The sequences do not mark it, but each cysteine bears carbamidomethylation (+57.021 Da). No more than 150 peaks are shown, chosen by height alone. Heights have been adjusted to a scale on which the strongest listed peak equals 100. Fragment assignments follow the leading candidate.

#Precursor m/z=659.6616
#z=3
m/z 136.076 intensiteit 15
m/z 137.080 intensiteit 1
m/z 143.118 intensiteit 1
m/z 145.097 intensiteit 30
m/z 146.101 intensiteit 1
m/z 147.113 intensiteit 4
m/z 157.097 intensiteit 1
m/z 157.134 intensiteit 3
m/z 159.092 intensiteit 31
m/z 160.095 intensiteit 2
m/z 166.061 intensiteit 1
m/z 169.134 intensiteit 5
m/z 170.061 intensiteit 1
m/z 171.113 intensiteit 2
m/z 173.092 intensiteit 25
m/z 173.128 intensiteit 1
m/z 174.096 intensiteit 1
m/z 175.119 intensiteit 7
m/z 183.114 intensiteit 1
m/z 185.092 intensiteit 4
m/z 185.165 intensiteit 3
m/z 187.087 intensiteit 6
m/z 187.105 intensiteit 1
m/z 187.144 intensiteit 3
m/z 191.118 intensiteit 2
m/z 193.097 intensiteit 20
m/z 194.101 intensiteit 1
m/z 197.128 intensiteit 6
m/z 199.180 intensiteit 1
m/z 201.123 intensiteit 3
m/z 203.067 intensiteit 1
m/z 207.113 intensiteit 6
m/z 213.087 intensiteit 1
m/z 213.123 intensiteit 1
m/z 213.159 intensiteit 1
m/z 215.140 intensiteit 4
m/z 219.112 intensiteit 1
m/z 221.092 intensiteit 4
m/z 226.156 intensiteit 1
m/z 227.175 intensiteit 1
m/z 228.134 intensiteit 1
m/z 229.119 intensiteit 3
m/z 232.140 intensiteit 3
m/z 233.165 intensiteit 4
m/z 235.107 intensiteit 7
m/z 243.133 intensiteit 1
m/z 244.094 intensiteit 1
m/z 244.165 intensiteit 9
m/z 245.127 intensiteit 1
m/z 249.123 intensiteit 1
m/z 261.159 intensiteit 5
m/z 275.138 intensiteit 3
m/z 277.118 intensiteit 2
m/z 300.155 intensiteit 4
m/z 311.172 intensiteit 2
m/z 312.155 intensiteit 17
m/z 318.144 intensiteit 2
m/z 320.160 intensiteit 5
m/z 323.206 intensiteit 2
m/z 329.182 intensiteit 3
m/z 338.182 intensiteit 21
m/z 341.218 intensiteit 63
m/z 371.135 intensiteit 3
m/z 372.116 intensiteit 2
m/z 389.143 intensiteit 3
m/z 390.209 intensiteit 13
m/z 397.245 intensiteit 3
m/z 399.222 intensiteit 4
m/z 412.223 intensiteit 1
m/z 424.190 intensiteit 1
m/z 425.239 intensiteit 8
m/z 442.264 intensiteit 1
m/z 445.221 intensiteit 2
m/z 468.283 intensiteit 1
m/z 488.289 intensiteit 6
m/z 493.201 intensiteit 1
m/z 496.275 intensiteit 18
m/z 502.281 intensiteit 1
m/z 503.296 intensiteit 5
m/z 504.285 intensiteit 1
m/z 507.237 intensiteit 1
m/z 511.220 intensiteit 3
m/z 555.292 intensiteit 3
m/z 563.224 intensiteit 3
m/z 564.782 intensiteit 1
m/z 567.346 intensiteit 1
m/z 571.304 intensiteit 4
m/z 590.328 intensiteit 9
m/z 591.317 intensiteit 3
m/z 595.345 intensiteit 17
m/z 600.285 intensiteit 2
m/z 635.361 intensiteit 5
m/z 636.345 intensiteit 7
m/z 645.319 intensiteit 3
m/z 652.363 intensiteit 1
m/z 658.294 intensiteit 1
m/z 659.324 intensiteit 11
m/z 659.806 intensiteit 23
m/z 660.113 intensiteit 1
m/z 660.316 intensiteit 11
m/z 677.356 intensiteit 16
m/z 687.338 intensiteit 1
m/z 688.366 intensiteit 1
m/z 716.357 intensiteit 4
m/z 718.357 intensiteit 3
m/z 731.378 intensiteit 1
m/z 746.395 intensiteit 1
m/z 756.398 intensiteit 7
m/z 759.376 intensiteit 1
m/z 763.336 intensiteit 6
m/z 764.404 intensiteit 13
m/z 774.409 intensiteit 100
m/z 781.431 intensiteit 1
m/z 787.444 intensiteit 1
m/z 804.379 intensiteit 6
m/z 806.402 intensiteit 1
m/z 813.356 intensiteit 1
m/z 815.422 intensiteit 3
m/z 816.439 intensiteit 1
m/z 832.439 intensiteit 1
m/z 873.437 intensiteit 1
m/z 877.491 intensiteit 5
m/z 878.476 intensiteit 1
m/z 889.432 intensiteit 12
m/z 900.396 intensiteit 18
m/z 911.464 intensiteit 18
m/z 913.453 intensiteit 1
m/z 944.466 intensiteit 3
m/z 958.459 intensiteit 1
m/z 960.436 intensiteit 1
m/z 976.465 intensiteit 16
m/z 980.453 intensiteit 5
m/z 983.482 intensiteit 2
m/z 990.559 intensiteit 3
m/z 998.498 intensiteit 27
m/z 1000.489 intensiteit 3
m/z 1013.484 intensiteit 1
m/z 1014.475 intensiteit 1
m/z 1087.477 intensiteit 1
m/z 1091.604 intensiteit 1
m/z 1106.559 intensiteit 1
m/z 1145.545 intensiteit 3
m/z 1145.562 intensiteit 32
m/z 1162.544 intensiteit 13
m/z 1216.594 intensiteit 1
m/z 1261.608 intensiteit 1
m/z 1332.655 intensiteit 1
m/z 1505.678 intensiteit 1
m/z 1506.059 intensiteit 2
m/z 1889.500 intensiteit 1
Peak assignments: 175.119: y1, 390.209: y3, 503.296: y4, 590.328: y5, 677.356: y6, 774.409: y7, 889.432: y8, 445.221: y8²⁺, 976.465: y9, 1162.544: y10, 1261.608: y11, 1332.655: y12, 221.092: b2, 318.144: b3, 645.319: b6, 716.357: b7, 815.422: b8, 756.398: y7-H2O, 958.459: y9-H2O, 983.482: b9-H2O, 193.097: a2, 688.366: a7, 300.155: int. DLA, 311.172: int. ISQ-H2O, 312.155: int. PVD, 329.182: int. ISQ, 371.135: int. WSD-H2O, 389.143: int. WSD, 399.222: int. VDLA, 425.239: int. PVDL, 496.275: int. PVDLA, 595.345: int. PVDLAV, 136.076: imm(Y), 159.092: imm(W), 137.080: imm(Y) iso1, 160.095: imm(W) iso1, 194.101: a2 iso1
Interpretation: GYPVDLAVWSDPSSISQR
Confidence: 99%
Chemical formula: C88H133N23O29; Matched intensity: 41%; Cleavages seen: 13 of 17; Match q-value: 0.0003; Neutral mass: 1975.963 Da; Residues whose order the peaks leave open: G1-Y2, V4-L6, S16-Q17

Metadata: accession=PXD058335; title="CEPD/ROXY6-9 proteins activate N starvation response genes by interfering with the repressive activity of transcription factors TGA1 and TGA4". In terms of species, the sample is from Arabidopsis thaliana. Sample conditions: strain: Col-0; material: root; treatment: biotin 150 µM, 1 h; extract: streptavidin pull-down of biotinylated proteins. Proteolysis was carried out with trypsin. The instrument in this experiment was Q Exactive HF. Multiply charged fragments may be listed at their singly charged m/z, since the data were charge-deconvoluted.